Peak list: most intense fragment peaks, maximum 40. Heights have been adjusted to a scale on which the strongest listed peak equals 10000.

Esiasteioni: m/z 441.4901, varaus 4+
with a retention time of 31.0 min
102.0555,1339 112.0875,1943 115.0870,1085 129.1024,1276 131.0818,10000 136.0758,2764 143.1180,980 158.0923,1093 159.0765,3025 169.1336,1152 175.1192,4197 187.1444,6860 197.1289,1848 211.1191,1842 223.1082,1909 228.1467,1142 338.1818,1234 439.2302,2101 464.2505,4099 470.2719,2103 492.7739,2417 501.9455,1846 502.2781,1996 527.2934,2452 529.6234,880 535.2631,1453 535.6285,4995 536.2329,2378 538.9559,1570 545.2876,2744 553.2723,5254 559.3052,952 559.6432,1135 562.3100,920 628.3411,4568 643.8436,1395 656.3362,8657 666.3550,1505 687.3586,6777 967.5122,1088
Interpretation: SATISYRPVSRPIC[Carbamidomethyl]R (prob. 99%)
PTMs: carbamidomethylation on C14
Elemental formula: C75H127N25O22S
Calculated monoisotopic mass: 1761.9308 Da
Share of listed intensity explained: 53%
Cleavages seen: 7 of 14
From protein: Keratin-associated protein 16-1 (KRTAP16-1, A8MUX0)
Residues: 388-402
Protein's organism: Homo sapiens
Order taken from the database: S5-R7, P8-R11, P12-C14
Ion assignments:
112.0875 → imm(R-NH3)
131.0818 → a2
136.0758 → imm(Y)
158.0923 → y1-NH3
159.0765 → b2
169.1336 → internal PV-CO
175.1192 → y1
197.1289 → internal PV
464.2505 → y11+++
492.7739 → y8++
501.9455 → y12+++
502.2781 → y12+++ iso1
535.6285 → y13+++
545.2876 → y4
559.3052 → y14+++
559.6432 → y14+++ iso1
562.3100 → y9-NH3++
643.8436 → y10-NH3++
687.3586 → y11-NH3++
967.5122 → y8-NH3

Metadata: The sample was obtained from Homo sapiens. Sample conditions: material: peripheral blood mononuclear cells; treatment: inflammatory stimulation; extract: nuclear proteins; method: Q Exactive LC-MS/MS. Ions fragmented via HCD.